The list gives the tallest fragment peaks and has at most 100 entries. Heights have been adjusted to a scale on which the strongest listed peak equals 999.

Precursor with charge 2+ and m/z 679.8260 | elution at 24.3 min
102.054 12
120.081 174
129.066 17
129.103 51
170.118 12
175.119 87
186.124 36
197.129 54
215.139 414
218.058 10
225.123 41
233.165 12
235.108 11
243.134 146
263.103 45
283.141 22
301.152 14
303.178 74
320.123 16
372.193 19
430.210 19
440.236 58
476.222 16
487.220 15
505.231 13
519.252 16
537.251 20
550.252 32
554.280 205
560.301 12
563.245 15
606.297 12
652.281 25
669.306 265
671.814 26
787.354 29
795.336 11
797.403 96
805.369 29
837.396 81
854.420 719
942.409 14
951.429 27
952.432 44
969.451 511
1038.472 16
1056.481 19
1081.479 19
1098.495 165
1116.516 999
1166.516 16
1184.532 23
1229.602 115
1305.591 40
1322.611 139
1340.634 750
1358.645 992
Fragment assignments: 175.12 [y1 +R], 303.18 [y2 +Q], 440.24 [y3 +H], 554.28 [y4 +N], 669.31 [y5 +D], 797.40 [y6 +K], 854.42 [y7 +G], 969.45 [y8 +D], 1116.52 [y9 +F], 1229.60 [y10 +I], 243.13 [b2 +EI], 505.23 [b4 +FD], 805.37 [b7 +GKD], 1056.48 [b9 +NH], 1184.53 [b10 +Q], 537.25 [y4-NH3], 652.28 [y5-NH3], 837.40 [y7-NH3], 951.43 [y8-H2O], 952.43 [y8-NH3], 476.22 [y8-H2O^2], 550.25 [y9-NH3^2], 606.30 [y10-H2O^2], 225.12 [b2-H2O], 372.19 [b3-H2O], 487.22 [b4-H2O], 787.35 [b7-H2O], 1038.47 [b9-H2O], 1166.52 [b10-H2O], 102.05 [a1], 215.14 [a2], 1358.65 [parent], 186.12 [internal GK], 235.11 [internal FD-CO], 263.10 [internal FD], 301.15 [internal DGK], 320.12 [internal FDG], 120.08 [imm. F]
Leading candidate: EIFDGKDNHQR, 99%
PTMs: none | Precursor error: -0.0 ppm | Intensity explained: 80% | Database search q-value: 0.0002 | Observed mass: 1357.637 Da

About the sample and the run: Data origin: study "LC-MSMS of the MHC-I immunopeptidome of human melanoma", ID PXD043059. Taxonomy: Homo sapiens. Recorded for this sample: extract: MHC class I immunoprecipitated peptides. Protease: none. Mass spectrometer used: orbitrap.